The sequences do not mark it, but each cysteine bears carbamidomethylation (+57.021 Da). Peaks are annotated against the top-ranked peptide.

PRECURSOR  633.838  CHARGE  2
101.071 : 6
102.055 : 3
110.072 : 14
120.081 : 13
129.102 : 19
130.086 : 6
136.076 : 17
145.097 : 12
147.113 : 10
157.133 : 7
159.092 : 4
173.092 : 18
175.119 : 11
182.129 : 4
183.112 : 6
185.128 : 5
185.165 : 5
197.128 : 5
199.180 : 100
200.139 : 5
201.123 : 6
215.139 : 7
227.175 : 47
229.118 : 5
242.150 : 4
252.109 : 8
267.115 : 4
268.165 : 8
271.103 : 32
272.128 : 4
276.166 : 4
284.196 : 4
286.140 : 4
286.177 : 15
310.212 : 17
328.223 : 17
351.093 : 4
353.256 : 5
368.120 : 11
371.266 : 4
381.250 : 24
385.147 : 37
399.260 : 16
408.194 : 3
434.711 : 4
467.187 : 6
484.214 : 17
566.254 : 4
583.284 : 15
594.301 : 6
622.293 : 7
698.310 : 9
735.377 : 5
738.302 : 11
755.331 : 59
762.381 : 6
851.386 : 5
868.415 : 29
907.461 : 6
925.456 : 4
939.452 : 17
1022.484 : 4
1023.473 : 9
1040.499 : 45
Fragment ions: [(271.103, "y2 +HD"), (385.147, "y3 +N"), (484.214, "y4 +V"), (583.284, "y5 +V"), (698.310, "y6 +D"), (755.331, "y7 +G"), (868.415, "y8 +I"), (434.711, "y8^2"), (939.452, "y9 +A"), (1040.499, "y10 +T"), (227.175, "b2 +LI"), (328.223, "b3 +T"), (399.260, "b4 +A"), (368.120, "y3-17"), (467.187, "y4-17"), (566.254, "y5-17"), (738.302, "y7-17"), (851.386, "y8-17"), (1022.484, "y10-18"), (1023.473, "y10-17"), (310.212, "b3-18"), (381.250, "b4-18"), (199.180, "a2"), (371.266, "a4"), (145.097, "int(TA-28)"), (157.133, "int(AI-28)"), (173.092, "int(TA)"), (185.128, "int(AI)"), (197.128, "int(IT-18)"), (215.139, "int(IT)"), (242.150, "int(AIG)"), (252.109, "int(NH)"), (268.165, "int(ITA-18)"), (286.140, "int(IGD)"), (286.177, "int(ITA)"), (110.072, "imm H")]
Best candidate: LITAIGDVVNHD
Probability correct: 99%
Elemental formula: C55H91N15O19
Theoretical neutral mass: 1265.6616 Da
Explained intensity: 78%
Cleavages seen: 9 of 11
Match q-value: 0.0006
Cleavage: one end was not made by the enzyme
Order not shown by the fragments: H11-D12

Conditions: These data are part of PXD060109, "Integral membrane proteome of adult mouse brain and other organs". Species sampled: Mus musculus. Conditions of this sample: genotype: wild type; material: skeletal muscle; extract: integral membrane fraction (carbonate-extracted); time: adult. Protein cleavage by trypsin.